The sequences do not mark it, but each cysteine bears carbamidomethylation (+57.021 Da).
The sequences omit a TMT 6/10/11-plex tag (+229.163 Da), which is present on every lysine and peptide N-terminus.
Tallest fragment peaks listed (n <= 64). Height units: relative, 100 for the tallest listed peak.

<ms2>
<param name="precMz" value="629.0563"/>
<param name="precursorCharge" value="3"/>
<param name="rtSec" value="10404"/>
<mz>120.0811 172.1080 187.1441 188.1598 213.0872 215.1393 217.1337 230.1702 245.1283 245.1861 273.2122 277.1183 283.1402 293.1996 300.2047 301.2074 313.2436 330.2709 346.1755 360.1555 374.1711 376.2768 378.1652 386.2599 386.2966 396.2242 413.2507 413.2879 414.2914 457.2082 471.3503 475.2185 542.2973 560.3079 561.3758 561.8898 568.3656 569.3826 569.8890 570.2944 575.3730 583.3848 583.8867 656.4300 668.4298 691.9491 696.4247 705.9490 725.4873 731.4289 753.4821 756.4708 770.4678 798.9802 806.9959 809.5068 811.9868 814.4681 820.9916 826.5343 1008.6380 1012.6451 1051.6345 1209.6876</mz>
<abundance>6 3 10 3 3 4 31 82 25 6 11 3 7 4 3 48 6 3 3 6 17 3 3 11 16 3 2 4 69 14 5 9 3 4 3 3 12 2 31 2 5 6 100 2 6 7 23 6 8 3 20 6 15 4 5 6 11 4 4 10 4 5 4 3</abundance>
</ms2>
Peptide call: ALPGQLKPFETLL (99%)
Modified residues: only the fixed ones
Calculated mass: 1884.1490 Da
Precursor error: -1.0 ppm
Bonds covered: 9 of 12
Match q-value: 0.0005
From protein: Glutathione S-transferase P (GSTP1, P09211)
Protein positions: 122-134
Protein's organism: Homo sapiens
Termini: one end was not made by the enzyme
Residues whose order the peaks leave open: P3-G4, P8-F9
Identified fragments:
- b7^2, 583.8867
- cleaved tag, 230.1702
- b2, 414.2914
- b1, 301.2074
- PF-CO internal, 217.1337
- PF internal, 245.1283
- b5, 696.4247
- PGQLK internal, 753.4821
- PFE internal, 374.1711
- a2, 386.2966
- b10^2, 770.4678
- b4, 568.3656
- a1, 273.2122
- b11-H2O^2, 811.9868
- TL-CO internal, 187.1441
- PFET internal, 475.2185
- PGQ internal, 283.1402
- b6, 809.5068
- Imm-F, 120.0811
- a5, 668.4298
- FET-H2O internal, 360.1555
- y2, 245.1861
- b9^2, 705.9490
- LK internal, 471.3503
- b7-NH3^2, 575.3730
- b11^2, 820.9916
- TL internal, 215.1393
- LPGQ internal, 396.2242
- FET internal, 378.1652
- FE internal, 277.1183
- KPFE internal, 731.4289
- GQLK internal, 656.4300

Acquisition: This sample is of Homo sapiens origin. Digestion protease: trypsin. Fragmentation by HCD; spectra measured on Q Exactive.